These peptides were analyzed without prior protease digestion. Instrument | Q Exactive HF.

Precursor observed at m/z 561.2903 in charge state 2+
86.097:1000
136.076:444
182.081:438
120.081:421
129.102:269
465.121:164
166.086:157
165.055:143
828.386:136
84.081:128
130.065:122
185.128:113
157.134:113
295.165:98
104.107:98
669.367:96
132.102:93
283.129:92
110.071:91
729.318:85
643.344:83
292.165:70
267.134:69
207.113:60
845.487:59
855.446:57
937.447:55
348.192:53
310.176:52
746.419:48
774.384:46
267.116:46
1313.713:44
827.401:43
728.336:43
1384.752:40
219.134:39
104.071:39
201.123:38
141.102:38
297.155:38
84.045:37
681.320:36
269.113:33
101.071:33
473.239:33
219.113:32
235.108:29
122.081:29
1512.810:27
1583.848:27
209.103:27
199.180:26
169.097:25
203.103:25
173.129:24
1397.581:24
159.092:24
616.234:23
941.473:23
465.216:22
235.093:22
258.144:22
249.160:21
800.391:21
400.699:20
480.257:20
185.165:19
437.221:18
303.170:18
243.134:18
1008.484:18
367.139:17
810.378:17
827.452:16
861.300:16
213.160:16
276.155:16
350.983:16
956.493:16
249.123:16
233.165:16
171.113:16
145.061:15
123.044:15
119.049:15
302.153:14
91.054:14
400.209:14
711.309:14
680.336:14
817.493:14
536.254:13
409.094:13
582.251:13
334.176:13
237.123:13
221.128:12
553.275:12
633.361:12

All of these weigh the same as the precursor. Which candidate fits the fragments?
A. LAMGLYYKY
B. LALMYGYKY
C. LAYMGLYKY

C, sequence LAYMGLYKY.

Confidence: 0.99
Interpreted peaks: 182.081 -> y1, 310.176 -> y2, 473.239 -> y3, 643.344 -> y5, 774.384 -> y6, 937.447 -> y7, 1008.484 -> y8, 185.128 -> b2, 348.192 -> b3, 536.254 -> b5, 292.165 -> y2-H2O, 157.134 -> a2, 302.153 -> internal MGL, 334.176 -> internal GLY, 465.216 -> internal YMGL, 84.081 -> K-NH3 immonium, 86.097 -> L/I immonium, 136.076 -> Y immonium